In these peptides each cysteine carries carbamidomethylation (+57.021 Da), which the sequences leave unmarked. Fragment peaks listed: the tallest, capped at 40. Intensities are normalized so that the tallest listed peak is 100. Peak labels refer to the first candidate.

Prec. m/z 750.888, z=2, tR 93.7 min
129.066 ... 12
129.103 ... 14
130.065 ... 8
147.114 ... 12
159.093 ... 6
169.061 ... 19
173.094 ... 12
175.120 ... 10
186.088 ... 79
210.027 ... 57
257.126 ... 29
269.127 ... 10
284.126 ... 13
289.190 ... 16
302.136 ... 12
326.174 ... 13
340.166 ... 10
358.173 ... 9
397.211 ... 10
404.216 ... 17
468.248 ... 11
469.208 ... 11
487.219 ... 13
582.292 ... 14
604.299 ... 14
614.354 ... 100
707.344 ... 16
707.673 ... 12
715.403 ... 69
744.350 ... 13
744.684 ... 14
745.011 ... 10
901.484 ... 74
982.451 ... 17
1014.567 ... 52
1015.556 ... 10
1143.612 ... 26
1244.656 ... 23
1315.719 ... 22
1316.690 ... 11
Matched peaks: [(129.10, "y1-H2O"), (147.11, "y1"), (159.09, "immonium W"), (169.06, "b2-NH3"), (173.09, "int. AT"), (186.09, "b2"), (257.13, "b3"), (284.13, "int. ATE-H2O"), (289.19, "y3"), (302.14, "int. ATE"), (326.17, "int. PID"), (340.17, "b4-H2O"), (358.17, "b4"), (397.21, "int. PIDA"), (404.22, "y4"), (468.25, "int. PIDAA"), (469.21, "b5-H2O"), (487.22, "b5"), (582.29, "b6-H2O"), (614.35, "y6"), (715.40, "y7"), (901.48, "y8"), (1014.57, "y9"), (1143.61, "y10"), (1244.66, "y11")]
Best candidate: GQATELWTPIDAAK
How sure: 99%
Chemical formula: C67H105N17O22; Calculated mass: 1499.7620 Da; Share of listed intensity explained: 74%; Cleavages seen: 10 of 13; Measured neutral mass: 1499.761 Da

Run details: Digest: trypsin. Spectra were acquired on Q Exactive.